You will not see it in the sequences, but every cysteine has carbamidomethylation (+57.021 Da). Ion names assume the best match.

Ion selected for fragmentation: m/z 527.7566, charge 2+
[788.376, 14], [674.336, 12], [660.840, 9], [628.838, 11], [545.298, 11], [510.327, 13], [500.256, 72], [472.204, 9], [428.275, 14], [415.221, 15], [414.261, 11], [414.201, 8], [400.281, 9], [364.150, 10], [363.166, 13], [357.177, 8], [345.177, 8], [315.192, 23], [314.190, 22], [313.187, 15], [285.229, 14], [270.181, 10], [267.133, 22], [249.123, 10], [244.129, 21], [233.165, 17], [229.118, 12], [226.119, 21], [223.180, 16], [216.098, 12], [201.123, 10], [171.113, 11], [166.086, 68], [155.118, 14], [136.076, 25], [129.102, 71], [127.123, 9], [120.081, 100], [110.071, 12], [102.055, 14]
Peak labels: 166.086 y_1, 267.133 y_2, 244.129 b_2, 345.177 b_3, 545.298 b_5, 674.336 b_6, 788.376 b_7, 249.123 y_2-18, 363.166 y_3-18, 364.150 y_3-17, 226.119 b_2-18, 414.201 b_4-18, 201.123 internal SL, 216.098 internal NT, 357.177 internal LEN, 102.055 imm E, 120.081 imm F
Top hit: DKTSLENTF
Reliability: near certain
Lower-ranked matches: none close
Modified residues: none
Elemental formula: C45H71N11O18
Error: +0.8 ppm
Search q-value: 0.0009
Source protein: Receptor-type tyrosine-protein phosphatase zeta (PTPRZ1, P23471)
Protein's organism: Homo sapiens
Observed mass: 1053.499 Da
Residues whose order the peaks leave open: D1-K2, S4-L5

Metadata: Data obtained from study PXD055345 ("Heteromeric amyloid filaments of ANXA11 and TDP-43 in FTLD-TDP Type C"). In terms of species, the sample is from Homo sapiens. Sample details: material: prefrontal cortex, sarkosyl-insoluble filament extract; clinical group: FTLD-TDP type C; extract: sarkosyl-insoluble, chymotrypsin digest; fraction: 1. For digestion, chymotrypsin was used. Spectra were acquired by HCD fragmentation; the instrument was Q Exactive Plus.